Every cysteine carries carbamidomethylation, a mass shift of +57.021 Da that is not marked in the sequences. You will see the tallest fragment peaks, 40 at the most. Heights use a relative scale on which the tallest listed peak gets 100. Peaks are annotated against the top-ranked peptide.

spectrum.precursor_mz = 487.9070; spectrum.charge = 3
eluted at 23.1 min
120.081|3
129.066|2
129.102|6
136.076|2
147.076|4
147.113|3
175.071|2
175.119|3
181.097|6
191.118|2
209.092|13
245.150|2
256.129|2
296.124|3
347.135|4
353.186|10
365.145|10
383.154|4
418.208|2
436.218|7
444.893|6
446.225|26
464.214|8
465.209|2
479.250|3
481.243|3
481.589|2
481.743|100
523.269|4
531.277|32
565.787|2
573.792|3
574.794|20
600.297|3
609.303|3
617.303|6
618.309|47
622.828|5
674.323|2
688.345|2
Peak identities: 147.076 internal SS-CO | 175.071 internal SS | 175.119 y1+ | 209.092 b2-H2O+ | 245.150 y4++ | 296.124 b3-H2O+ | 353.186 y6++ | 383.154 b4-H2O+ | 444.893 y12+++ | 446.225 y7++ | 481.743 y8++ | 531.277 y9++ | 565.787 y10-H2O++ | 574.794 y10++ | 609.303 y11-H2O++ | 618.309 y11++
Interpretation: EPSSVAWSEARSR
Confidence: 99%
Elemental formula: C61H96N20O22
Calculated monoisotopic mass: 1460.7008 Da
Cleavages seen: 9 of 12

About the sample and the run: Sample conditions: run type: standard. Peptides were fragmented with HCD. The peptides are synthetic standards.